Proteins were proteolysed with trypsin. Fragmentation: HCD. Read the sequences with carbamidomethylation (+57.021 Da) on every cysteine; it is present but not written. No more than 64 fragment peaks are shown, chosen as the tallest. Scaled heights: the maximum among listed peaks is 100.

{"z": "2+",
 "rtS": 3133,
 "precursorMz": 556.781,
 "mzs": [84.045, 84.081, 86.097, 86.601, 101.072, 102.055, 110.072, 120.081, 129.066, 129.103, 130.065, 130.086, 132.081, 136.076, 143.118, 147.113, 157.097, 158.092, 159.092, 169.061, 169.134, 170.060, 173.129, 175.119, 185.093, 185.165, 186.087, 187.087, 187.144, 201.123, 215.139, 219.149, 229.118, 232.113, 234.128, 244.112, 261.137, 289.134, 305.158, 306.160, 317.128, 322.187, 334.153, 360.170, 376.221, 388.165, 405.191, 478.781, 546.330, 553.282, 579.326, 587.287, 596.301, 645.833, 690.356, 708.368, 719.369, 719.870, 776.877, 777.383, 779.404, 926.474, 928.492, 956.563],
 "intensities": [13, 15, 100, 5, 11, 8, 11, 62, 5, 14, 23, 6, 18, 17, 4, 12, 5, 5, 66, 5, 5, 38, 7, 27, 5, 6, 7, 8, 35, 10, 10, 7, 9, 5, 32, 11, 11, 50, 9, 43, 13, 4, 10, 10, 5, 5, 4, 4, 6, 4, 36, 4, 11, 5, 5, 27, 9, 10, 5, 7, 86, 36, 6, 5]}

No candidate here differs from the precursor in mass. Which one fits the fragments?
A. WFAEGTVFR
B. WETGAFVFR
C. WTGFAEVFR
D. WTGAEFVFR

A (WFAEGTVFR).

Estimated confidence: confident, 99%
What each peak is: imm(E-18) at 84.05, imm(E) at 102.06, imm(F) at 120.08, y1-17 at 158.09, imm(W) at 159.09, y1 at 175.12, y2-17 at 305.16, a2 at 306.16, y2 at 322.19, b2 at 334.15, b3 at 405.19, y5 at 579.33, y6-18 at 690.36, y6 at 708.37, y7 at 779.40, y8 at 926.47